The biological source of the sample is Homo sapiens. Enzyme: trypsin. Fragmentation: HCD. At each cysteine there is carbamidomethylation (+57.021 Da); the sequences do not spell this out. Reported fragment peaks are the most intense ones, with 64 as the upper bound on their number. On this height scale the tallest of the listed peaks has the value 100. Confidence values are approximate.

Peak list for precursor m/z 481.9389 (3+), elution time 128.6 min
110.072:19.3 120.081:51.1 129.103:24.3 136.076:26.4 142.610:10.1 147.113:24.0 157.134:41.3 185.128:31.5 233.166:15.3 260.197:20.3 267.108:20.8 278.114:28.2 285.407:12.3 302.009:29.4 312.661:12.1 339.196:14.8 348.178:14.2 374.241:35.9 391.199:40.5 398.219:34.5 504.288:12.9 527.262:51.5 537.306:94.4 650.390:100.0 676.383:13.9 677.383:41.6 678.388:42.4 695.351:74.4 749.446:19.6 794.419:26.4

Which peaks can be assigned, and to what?
m/z 650.390: y5
m/z 537.306: y4
m/z 695.351: b6
m/z 527.262: b4
m/z 120.081: imm. F
m/z 391.199: internal LYN
m/z 374.241: y3
m/z 398.219: b3
m/z 278.114: internal YN
m/z 794.419: b7
m/z 136.076: imm. Y
m/z 129.103: y1-H2O
m/z 147.113: y1
m/z 267.108: internal HE
m/z 260.197: y2
m/z 110.072: imm. H
m/z 233.166: a2
m/z 348.178: b6^2
m/z 312.661: b5^2

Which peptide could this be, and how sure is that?
- FLHEPAVLYNLK, very high, 99%

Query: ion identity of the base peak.
The annotation at m/z 650.390 is y5, which stands for the last 5 residues (LYNLK), charge 1+.

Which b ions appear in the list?
b3, b4, b5, b6 and b7.